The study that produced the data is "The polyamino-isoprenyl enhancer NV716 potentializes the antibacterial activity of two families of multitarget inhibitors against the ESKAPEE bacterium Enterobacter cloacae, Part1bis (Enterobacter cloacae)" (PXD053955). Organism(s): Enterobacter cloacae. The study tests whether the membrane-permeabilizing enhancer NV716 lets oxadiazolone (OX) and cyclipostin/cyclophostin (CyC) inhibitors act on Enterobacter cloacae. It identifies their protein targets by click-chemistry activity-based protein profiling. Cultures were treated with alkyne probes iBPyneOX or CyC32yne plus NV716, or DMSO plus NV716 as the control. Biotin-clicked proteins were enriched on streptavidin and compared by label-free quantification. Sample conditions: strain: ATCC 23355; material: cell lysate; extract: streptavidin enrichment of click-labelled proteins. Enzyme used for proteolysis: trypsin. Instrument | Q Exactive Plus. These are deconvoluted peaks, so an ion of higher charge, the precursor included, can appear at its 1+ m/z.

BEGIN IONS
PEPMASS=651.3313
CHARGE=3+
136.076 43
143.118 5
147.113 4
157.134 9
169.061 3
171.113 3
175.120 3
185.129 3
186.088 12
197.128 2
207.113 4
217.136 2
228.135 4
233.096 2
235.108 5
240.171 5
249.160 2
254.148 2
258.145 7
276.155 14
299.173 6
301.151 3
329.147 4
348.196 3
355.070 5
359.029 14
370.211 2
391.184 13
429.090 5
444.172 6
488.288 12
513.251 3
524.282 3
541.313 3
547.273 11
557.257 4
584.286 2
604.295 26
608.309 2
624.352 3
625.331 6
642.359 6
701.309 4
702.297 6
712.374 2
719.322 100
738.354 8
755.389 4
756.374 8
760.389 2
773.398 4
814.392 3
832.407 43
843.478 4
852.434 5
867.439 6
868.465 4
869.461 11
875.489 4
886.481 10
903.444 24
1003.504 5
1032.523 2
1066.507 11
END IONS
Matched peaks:
y1	147.113
y2	276.155
y3	391.184
y5	547.273
y6	604.295
b2	186.088
b3	299.173
b4	370.211
b17^2	903.444
y2-18	258.145
y7-17	701.309
y8-17	814.392
b2-17	169.061
b7-18	756.374
b8-18	869.461
b9-18	1032.523
internal GGVD	329.147
internal LYA	348.196
imm Y	136.076
Proposed peptides: {"ANLAK[Formyl]TM[Oxidation]LYAINGGVDEK": 0.30, "ANLAKT[Formyl]M[Oxidation]LYAINGGVDEK": 0.05}
Measured neutral mass: 1950.972 Da